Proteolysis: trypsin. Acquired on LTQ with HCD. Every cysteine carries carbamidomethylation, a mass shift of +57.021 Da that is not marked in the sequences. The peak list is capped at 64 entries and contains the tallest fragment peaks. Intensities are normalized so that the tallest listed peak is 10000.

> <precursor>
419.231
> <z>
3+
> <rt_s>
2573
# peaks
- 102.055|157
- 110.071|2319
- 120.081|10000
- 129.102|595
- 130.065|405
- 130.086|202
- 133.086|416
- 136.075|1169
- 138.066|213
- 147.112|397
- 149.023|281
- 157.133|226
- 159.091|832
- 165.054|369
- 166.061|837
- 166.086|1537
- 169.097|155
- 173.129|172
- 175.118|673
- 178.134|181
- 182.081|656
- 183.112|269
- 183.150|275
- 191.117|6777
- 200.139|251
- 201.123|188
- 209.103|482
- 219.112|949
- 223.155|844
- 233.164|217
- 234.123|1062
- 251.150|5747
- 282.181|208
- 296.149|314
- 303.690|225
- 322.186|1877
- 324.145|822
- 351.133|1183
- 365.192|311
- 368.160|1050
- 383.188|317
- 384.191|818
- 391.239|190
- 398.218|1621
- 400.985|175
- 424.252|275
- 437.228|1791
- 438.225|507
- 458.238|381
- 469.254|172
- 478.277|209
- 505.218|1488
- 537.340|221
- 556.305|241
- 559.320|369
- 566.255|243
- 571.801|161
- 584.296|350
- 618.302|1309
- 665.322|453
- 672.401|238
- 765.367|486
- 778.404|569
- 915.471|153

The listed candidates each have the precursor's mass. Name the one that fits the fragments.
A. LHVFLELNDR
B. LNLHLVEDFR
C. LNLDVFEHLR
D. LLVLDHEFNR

B fits best. Matched b and y ion counts: 3 for A, 10 for B, 4 for C and 2 for D.

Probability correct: 99%
Peak annotations:
- 102.055: imm(E)
- 110.071: imm(H)
- 120.081: imm(F)
- 175.118: y1
- 200.139: a2
- 219.112: y3^2
- 322.186: y2
- 365.192: int(NLH)
- 458.238: y7^2
- 478.277: b4
- 566.255: y4
- 571.801: y9^2
- 665.322: y5
- 778.404: y6
- 915.471: y7